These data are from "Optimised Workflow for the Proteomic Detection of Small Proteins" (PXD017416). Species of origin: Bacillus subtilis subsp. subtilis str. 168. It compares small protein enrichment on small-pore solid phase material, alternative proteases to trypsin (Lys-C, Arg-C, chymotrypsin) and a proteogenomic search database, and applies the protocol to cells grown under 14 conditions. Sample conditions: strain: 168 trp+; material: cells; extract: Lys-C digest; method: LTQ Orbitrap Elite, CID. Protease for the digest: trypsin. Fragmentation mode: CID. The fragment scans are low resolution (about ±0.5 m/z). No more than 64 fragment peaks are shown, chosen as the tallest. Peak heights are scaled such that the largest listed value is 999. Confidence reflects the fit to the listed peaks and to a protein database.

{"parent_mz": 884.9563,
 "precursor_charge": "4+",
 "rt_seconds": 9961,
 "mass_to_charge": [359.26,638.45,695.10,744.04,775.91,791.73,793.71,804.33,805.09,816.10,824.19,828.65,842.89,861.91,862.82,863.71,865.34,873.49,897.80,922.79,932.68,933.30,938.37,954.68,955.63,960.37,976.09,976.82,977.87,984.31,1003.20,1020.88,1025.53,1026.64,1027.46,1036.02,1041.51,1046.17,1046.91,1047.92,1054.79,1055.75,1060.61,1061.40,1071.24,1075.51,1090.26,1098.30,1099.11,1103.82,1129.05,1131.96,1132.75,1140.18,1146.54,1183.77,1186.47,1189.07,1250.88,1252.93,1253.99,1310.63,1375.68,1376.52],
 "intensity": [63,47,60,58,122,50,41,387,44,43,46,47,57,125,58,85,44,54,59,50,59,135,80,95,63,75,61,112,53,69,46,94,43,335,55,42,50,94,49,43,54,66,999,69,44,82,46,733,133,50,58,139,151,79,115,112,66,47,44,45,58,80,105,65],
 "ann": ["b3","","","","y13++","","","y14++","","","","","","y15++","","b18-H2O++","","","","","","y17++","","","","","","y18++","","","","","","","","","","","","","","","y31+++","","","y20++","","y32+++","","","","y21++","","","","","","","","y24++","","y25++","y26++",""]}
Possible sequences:
1) NMITGAAQMDGAILVVSAADGPMPQ(+0.98)TREHILLSK | 65%
2) NMITGAAQMDGAILVVSAADGPMPQTREHILLSK isolated at M+1 | 10%
3) another sequence or form | 25%